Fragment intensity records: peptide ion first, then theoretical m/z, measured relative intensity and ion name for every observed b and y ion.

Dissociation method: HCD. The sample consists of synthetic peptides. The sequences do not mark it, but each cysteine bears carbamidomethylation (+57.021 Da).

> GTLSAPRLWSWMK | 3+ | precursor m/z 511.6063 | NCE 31
mz: 147.113, int: 0.170 [y1]
mz: 159.076, int: 0.118 [b2]
mz: 278.153, int: 0.100 [y2]
mz: 359.193, int: 0.009 [b4]
mz: 464.233, int: 0.018 [y3]
mz: 535.293, int: 0.024 [b10++]
mz: 551.265, int: 0.030 [y4]
mz: 552.295, int: 0.206 [y8++]
mz: 587.813, int: 0.209 [y9++]
mz: 631.329, int: 1.000 [y10++]
mz: 687.871, int: 0.555 [y11++]
mz: 737.344, int: 0.010 [y5]
mz: 796.468, int: 0.026 [b8]
mz: 850.428, int: 0.013 [y6]
mz: 1069.579, int: 0.012 [b10]
mz: 1103.582, int: 0.021 [y8]

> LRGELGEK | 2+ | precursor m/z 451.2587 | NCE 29
mz: 147.113, int: 0.661 [y1]
mz: 270.192, int: 0.033 [b2]
mz: 276.155, int: 0.035 [y2]
mz: 333.177, int: 0.116 [y3]
mz: 394.717, int: 0.051 [y7++]
mz: 446.261, int: 0.105 [y4]
mz: 456.257, int: 0.259 [b4]
mz: 569.341, int: 0.168 [b5]
mz: 626.362, int: 0.489 [b6]
mz: 632.325, int: 0.131 [y6]
mz: 755.405, int: 1.000 [b7]

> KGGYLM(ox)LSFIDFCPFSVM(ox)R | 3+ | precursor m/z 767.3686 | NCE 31
mz: 136.074, int: 0.083 [immonium Y]
mz: 175.119, int: 0.086 [y1]
mz: 322.154, int: 0.050 [y2]
mz: 333.668, int: 0.045 [b6++]
mz: 376.692, int: 0.277 [y6++]
mz: 406.208, int: 0.045 [b4]
mz: 421.223, int: 0.045 [y3]
mz: 433.726, int: 0.027 [b8++]
mz: 456.707, int: 0.116 [y7++]
mz: 507.260, int: 0.026 [b9++]
mz: 508.255, int: 0.155 [y4]
mz: 519.293, int: 0.068 [b5]
mz: 655.323, int: 0.107 [y5]
mz: 666.328, int: 0.071 [b6]
mz: 752.376, int: 1.000 [y6]
mz: 779.412, int: 0.113 [b7]
mz: 866.444, int: 0.124 [b8]
mz: 912.407, int: 0.186 [y7]
mz: 1013.512, int: 0.215 [b9]
mz: 1059.475, int: 0.078 [y8]
mz: 1126.597, int: 0.077 [b10]
mz: 1174.502, int: 0.115 [y9]
mz: 1241.623, int: 0.295 [b11]
mz: 1388.692, int: 0.061 [b12]
mz: 1548.723, int: 0.032 [b13]